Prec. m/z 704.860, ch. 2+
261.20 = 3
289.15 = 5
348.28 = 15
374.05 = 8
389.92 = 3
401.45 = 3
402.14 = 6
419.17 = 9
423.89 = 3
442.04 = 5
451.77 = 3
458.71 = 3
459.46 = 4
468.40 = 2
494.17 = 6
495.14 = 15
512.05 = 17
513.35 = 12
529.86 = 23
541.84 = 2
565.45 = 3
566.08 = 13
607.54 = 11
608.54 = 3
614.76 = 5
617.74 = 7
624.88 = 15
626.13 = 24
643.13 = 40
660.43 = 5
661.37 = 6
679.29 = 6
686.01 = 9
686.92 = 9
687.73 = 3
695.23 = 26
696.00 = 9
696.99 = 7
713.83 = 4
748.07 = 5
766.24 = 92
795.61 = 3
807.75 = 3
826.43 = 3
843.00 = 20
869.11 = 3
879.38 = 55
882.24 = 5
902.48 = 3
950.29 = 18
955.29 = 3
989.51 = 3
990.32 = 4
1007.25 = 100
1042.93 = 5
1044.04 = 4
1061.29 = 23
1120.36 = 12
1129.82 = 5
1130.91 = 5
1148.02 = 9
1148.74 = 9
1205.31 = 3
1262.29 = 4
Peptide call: SSNLGAIAEFASGGK
Estimated confidence: 99%
Modified residues: none | Matched intensity: 72% | Bond coverage: 13 of 14 | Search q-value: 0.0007 | Protein: Pyruvate-ferredoxin/flavodoxin oxidoreductase (C8U37_108128, A0A2T5IL92) | Position in protein: 1010-1024 | Protein's organism: Trichococcus patagoniensis | Stretches of unproven order: S12-G13
Peak annotations:
348.28  y7²⁺ or y4
374.05  a4
419.17  y5
442.04  b5-NH3
495.14  y11-H2O²⁺
512.05  b6-H2O
529.86  b6
566.08  y6
617.74  y13²⁺
626.13  b7-NH3
643.13  b7
661.37  y14²⁺
695.23  y7
748.07  y8-H2O
766.24  y8
843.00  b9
879.38  y9
950.29  y10
1007.25  y11
1061.29  b11
1120.36  y12
1205.31  b13
1262.29  b14

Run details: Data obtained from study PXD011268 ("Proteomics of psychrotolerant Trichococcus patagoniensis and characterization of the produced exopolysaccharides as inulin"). Source organism: Trichococcus patagoniensis. Sample details: strain: DSM 18806T; material: cells; treatment: growth at 30 °C; extract: French press lysate, in-gel tryptic digest; fraction: gel slice d. Digestion protease: trypsin. Peptides were fragmented with CID and the spectra were recorded on LTQ Orbitrap. MS2 resolution: low (0.5 m/z tolerance).